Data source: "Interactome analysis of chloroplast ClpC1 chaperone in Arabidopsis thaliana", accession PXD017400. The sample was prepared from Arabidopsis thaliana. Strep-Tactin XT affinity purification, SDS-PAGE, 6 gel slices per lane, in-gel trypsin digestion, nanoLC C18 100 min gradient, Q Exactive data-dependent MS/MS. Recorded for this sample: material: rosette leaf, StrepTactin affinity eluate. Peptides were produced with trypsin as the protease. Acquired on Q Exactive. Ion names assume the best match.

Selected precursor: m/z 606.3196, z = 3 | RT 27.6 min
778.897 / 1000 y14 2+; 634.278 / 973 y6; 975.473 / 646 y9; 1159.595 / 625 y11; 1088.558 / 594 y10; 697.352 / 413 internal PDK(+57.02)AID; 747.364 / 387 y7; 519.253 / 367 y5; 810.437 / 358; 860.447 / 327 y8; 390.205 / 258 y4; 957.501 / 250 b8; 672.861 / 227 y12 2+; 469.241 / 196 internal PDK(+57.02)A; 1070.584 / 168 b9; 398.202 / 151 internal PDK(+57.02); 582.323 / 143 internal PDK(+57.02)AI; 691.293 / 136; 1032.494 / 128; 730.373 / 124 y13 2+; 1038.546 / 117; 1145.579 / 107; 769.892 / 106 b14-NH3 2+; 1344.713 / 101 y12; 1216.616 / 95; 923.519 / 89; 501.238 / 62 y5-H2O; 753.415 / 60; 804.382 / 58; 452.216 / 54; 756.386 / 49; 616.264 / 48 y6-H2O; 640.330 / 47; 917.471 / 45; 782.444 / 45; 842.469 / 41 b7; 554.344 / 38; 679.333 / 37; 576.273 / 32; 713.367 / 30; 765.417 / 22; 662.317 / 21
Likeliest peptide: FLPDK(+57.02)AIDLIDEAGSR
Reliability: likely
Alternatives: n/a
Precursor neutral mass: 1815.937 Da